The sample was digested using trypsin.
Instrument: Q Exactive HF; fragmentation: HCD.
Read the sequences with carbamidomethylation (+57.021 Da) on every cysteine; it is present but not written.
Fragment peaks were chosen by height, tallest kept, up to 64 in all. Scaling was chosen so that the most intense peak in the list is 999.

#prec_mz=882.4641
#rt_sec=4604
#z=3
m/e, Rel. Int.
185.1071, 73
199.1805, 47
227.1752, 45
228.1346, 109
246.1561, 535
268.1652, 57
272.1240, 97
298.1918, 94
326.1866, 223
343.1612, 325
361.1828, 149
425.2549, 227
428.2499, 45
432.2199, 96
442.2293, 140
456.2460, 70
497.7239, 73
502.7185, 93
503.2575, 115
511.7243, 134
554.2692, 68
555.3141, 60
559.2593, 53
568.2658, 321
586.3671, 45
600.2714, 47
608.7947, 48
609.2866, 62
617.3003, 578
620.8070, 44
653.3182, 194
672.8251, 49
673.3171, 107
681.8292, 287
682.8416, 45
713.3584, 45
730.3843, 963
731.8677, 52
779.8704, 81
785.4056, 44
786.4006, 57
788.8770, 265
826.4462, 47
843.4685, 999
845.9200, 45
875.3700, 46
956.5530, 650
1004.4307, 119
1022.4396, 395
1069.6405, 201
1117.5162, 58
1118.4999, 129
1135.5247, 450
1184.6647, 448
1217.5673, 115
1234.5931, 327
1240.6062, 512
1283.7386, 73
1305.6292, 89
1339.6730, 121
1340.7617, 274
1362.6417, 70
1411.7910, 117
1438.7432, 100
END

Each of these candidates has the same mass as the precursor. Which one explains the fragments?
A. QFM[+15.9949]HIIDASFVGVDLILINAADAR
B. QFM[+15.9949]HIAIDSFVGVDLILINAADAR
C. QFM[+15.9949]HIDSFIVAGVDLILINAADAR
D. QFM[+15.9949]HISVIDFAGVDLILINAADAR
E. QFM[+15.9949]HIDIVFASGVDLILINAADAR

Which one? C, QFM[+15.9949]HIDSFIVAGVDLILINAADAR. Matched b and y ions by option: 19 for A, 18 for B, 25 for C, 20 for D and 18 for E.

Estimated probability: 0.99
Ion assignments: 199.18 [LI-CO internal], 227.18 [LI internal], 228.13 [IN internal], 246.16 [y2], 272.12 [GVD internal], 343.16 [AGVD internal], 361.18 [y3], 432.22 [y4], 502.72 [b8-H2O(2+)], 503.26 [y5], 511.72 [b8(2+)], 559.26 [b9-H2O(2+)], 568.27 [b9(2+)], 600.27 [y6-NH3], 608.79 [b10-H2O(2+)], 609.29 [b10-NH3(2+)], 617.30 [y6], 653.32 [b11(2+)], 672.83 [b12-H2O(2+)], 673.32 [b5], 681.83 [b12(2+)], 713.36 [y7-NH3], 730.38 [y7], 779.87 [b14-H2O(2+)], 788.88 [b14(2+)], 826.45 [y8-NH3], 843.47 [y8], 875.37 [b7], 956.55 [y9], 1004.43 [b8-H2O], 1022.44 [b8], 1069.64 [y10], 1117.52 [b9-H2O], 1118.50 [b9-NH3], 1135.52 [b9], 1184.66 [y11], 1217.57 [b10-NH3], 1234.59 [b10], 1283.74 [y12], 1305.63 [b11], 1340.76 [y13], 1362.64 [b12], 1411.79 [y14]